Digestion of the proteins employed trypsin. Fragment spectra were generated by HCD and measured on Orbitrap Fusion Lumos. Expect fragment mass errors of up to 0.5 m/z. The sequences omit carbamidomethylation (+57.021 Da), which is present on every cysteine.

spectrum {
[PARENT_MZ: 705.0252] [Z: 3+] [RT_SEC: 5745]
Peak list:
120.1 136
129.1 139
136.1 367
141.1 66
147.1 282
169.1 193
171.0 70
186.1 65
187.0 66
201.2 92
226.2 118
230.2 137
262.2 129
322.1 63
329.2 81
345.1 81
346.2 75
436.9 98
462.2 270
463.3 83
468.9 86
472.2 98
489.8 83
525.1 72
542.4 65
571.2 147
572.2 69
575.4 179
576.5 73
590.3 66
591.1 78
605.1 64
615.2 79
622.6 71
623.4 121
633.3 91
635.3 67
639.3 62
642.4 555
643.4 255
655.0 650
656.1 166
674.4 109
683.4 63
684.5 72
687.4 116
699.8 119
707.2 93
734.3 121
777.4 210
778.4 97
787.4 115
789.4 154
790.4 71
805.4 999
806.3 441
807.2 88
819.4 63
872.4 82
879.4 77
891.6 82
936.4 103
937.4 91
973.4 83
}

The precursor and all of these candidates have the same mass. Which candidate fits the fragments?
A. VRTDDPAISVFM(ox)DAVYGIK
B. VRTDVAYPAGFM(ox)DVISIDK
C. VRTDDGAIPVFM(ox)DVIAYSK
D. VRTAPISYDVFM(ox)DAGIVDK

Answer B: VRTDVAYPAGFM(ox)DVISIDK. Matched b and y ions by option: 7 for A, 18 for B, 7 for C and 5 for D.

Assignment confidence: 99%
Peak identities:
imm. F 120.1
y1-H2O+ or b2++ 129.1
imm. Y 136.1
y1+ 147.1
y2+ 262.2
a3+ 329.2
y4+ 462.2
y4+ isotope 463.3
y8++ 468.9
b4+ 472.2
y9++ 542.4
b5+ or y10++ 571.2
y5+ 575.4
y5+ isotope 576.5
b6+ 642.4
b6+ isotope 643.4
y12++ 655.0
y6+ 674.4
a7+ 777.4
b7-H2O+ 787.4
y7+ 789.4
y7+ isotope 790.4
b7+ 805.4
b7+ isotope 806.3
y16++ 879.4
y8+ 936.4
b9+ 973.4